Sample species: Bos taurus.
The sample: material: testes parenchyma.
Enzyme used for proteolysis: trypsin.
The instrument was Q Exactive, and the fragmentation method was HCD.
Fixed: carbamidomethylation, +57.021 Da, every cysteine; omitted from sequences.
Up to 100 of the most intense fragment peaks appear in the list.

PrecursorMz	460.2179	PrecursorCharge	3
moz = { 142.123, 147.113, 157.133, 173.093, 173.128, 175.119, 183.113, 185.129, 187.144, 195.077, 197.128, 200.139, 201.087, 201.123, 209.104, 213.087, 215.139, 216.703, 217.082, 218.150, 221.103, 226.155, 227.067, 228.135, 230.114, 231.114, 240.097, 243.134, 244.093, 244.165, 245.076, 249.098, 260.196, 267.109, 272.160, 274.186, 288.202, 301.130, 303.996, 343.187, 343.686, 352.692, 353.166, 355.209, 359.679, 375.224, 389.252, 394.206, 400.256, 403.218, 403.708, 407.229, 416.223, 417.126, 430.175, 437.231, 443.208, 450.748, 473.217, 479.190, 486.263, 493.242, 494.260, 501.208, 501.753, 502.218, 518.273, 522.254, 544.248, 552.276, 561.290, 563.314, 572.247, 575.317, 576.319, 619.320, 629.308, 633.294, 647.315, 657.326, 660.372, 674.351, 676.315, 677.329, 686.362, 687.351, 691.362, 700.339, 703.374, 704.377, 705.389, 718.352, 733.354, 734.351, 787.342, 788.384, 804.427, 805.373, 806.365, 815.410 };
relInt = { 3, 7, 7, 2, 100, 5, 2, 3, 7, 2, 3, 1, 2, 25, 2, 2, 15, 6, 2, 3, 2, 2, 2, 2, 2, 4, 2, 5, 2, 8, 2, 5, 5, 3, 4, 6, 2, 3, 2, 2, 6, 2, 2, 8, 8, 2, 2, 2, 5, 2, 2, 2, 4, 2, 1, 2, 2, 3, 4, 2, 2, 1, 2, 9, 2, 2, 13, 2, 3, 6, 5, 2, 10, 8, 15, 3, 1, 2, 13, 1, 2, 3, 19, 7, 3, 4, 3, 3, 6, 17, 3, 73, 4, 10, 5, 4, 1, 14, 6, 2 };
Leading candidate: IQHNNDYSYPK, 90%
Elemental formula: C61H87N17O20
Theoretical neutral mass: 1377.6313 Da
Mass error: +0.4 ppm
Matched intensity: 4%
Bond coverage: 5 of 10
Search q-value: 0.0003
Precursor neutral mass: 1377.632 Da
Fragment matches: y2 (244.165) | y1 (147.113) | y2-18 (226.155) | y3 (407.229) | y4 (494.260) | y5 (657.326)